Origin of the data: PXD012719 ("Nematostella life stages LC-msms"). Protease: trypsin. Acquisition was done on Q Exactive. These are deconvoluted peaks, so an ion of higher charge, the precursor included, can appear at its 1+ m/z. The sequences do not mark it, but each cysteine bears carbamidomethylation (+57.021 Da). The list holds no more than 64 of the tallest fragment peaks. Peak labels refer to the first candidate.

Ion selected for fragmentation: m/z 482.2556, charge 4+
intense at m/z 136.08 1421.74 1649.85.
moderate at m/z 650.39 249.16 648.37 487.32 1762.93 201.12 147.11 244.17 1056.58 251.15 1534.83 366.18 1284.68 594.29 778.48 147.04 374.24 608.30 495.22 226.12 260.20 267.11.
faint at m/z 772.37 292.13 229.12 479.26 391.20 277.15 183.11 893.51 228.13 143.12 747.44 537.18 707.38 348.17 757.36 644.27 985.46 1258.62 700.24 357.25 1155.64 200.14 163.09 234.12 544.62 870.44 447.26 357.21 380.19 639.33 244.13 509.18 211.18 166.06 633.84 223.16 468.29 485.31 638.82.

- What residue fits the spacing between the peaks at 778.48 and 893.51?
  Observed 115.03, residue mass 115.03, matched to aspartate (D).

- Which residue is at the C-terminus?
  Residue: lysine (K).

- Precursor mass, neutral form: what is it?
  By the relation M = (m/z − 1.00728) × 4, M is 1924.993 Da.

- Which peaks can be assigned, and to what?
  147.11 y_1 | 260.20 y_2 | 374.24 y_3 | 487.32 y_4 | 244.17 y_4^2+ | 650.39 y_5 | 778.48 y_6 | 893.51 y_7 | 447.26 y_7^2+ | 1056.58 y_8 | 1155.64 y_9 | 1284.68 y_10 | 1421.74 y_11 | 1534.83 y_12 | 1649.85 y_13 | 1762.93 y_14 | 277.15 b_2 | 870.44 b_7 | 638.82 b_10^2+ | 357.21 y_3-NH3 | 633.84 y_10-H2O^2+ | 1258.62 b_10-H2O | 249.16 a_2 | 200.14 internal LN-CO | 201.12 internal LD-CO | 223.16 internal LH-CO | 228.13 internal LN | 229.12 internal LD | 244.13 internal DK | 251.15 internal LH | 267.11 internal HE | 366.18 internal DLH | 380.19 internal LHE | 391.20 internal YLN | 479.26 internal LDLH | 495.22 internal DLHE | 136.08 immonium Y

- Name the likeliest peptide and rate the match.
  - YLDLHEVYDKYLNLK 0.99